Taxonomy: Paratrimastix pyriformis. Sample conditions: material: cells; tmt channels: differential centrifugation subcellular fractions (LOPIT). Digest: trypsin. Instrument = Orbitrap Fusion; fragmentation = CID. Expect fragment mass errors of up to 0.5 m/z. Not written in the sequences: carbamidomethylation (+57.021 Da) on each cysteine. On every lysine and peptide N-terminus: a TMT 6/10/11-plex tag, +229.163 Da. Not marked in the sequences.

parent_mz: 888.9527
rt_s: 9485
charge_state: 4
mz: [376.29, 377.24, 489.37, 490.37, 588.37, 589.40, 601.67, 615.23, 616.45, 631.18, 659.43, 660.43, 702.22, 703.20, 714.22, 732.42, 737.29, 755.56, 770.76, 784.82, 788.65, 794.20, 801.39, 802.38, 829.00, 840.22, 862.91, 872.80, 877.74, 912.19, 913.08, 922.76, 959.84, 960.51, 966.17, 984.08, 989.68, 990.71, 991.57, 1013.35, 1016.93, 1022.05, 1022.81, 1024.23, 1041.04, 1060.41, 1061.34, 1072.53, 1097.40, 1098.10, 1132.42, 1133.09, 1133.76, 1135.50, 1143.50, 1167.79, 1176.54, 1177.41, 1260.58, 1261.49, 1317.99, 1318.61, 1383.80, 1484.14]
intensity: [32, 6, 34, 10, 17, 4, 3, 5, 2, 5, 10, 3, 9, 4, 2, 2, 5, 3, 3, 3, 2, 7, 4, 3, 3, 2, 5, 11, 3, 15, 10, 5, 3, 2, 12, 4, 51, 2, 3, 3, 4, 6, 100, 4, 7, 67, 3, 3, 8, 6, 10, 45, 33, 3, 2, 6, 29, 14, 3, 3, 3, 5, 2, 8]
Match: TYEMADGFTEVIHVPCLASPADMEAVLK
Confidence: 0.98
Modified residues: only the fixed ones; Elemental formula: C152[13C]8H252N34[15N]2O48S3; Bonds covered: 11 of 27; Protein: Vesicle-fusing ATPase (PAPYR_9961, A0ABQ8U9R8); Observed mass: 3551.782 Da
Marked peaks:
y1 +K 376.29
y2 +L 489.37
y3 +V 588.37
y4 +A 659.43
y5 +E 788.65
y16^2+ 984.08
b14^2+ 912.19
b15^2+ +P 960.51
b17^2+ +CL 1097.40
b18^2+ +A 1132.42
b19^2+ +S 1176.54
y1 iso1 377.24
y2 iso1 490.37
y3 iso1 589.40
y4 iso1 660.43